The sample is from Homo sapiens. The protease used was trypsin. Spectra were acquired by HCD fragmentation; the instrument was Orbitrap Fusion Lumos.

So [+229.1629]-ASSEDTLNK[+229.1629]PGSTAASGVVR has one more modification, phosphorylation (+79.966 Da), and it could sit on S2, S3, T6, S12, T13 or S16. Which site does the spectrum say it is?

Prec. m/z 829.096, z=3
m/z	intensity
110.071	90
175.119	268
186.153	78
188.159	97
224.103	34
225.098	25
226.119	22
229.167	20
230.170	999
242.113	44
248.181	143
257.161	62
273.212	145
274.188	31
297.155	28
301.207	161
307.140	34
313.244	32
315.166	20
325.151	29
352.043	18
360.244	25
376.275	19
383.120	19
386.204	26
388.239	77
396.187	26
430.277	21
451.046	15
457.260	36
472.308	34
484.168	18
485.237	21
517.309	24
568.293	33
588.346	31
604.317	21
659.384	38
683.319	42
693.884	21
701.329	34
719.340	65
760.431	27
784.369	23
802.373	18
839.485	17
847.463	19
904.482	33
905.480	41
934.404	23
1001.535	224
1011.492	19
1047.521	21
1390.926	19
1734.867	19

It is T6, and not S3, that fits b4 at 604.317 and b5 at 719.340. The ions b2 at 388.239, b4 at 604.317 and b5 at 719.340 fit T6 and not S2. Compatible with y9 at 847.463, y10 at 904.482 and y11 at 1001.535: T6. Not compatible: S12. With the modification at T6, the peptide reads [+229.1629]-ASSEDT[+79.9663]LNK[+229.1629]PGSTAASGVVR.

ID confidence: 98%
Labelled peaks: cleaved tag = 230.170 | y1 = 175.119 | y11 = 1001.535 | b1 = 301.207 | a1 = 273.212 | b2 = 388.239 | b5 = 719.340 | y2-NH3 = 257.161 | PGS internal = 242.113 | y7 = 659.384 | b3-H2O = 457.260 | b5-H2O = 701.329 | PGS-H2O internal = 224.103 | y10 = 904.482 | y2 = 274.188 | y6 = 588.346 | y8 = 760.431 | a2 = 360.244 | y5 = 517.309 | y4 = 430.277 | b9-H3PO4 2+ = 693.884 | b4 = 604.317 | PGSTAA internal = 485.237 | ASGV internal = 315.166 | y9 = 847.463 | b6-H3PO4 = 802.373